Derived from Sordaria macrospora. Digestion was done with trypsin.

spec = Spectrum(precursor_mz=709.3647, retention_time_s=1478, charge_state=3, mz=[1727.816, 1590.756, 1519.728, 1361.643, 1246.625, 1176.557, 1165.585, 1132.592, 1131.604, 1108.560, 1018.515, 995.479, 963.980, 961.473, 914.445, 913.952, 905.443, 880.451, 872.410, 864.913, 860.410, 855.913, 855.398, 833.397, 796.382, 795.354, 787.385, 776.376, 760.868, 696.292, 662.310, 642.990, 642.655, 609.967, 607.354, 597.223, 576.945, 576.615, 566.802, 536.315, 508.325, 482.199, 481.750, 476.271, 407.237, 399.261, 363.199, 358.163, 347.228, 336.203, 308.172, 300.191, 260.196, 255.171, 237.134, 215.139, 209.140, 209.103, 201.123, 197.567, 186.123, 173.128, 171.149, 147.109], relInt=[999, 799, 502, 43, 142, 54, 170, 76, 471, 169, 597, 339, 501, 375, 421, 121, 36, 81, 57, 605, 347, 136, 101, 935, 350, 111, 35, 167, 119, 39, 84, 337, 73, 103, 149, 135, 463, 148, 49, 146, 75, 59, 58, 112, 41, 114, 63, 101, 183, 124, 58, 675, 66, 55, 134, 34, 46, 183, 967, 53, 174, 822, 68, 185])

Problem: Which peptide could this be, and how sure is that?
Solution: TVVVHAGTDDLGKGGNEESLK
Assignment confidence: 99%

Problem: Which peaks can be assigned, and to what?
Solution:
- 260.196: y2 +LK
- 347.228: y3 +S
- 476.271: y4 +E
- 776.376: y7 +GNE
- 833.397: y8 +G
- 1018.515: y10 +GK
- 1131.604: y11 +L
- 1246.625: y12 +D
- 1361.643: y13 +D
- 1519.728: y15 +GT
- 1590.756: y16 +A
- 1727.816: y17 +H
- 913.952: y18++ +V
- 642.655: y19+++ +V
- 201.123: b2 +TV
- 300.191: b3 +V
- 399.261: b4 +V
- 536.315: b5 +H
- 607.354: b6 +A
- 880.451: b9 +GTD
- 995.479: b10 +D
- 1108.560: b11 +L
- 1165.585: b12 +G
- 855.398: y17-H2O++
- 173.128: a2
- 508.325: a5
- 186.123: internal GK
- 209.103: internal HA
- 209.140: internal VH-CO
- 237.134: internal VH
- 308.172: internal VHA
- 336.203: internal VVH
- 407.237: internal VVHA
Likely also present: IEDVTPTPSDSTR, charge 2, m/z 709.34; its peaks: b3 358.163, y3 363.199, y6 662.310, y8 860.410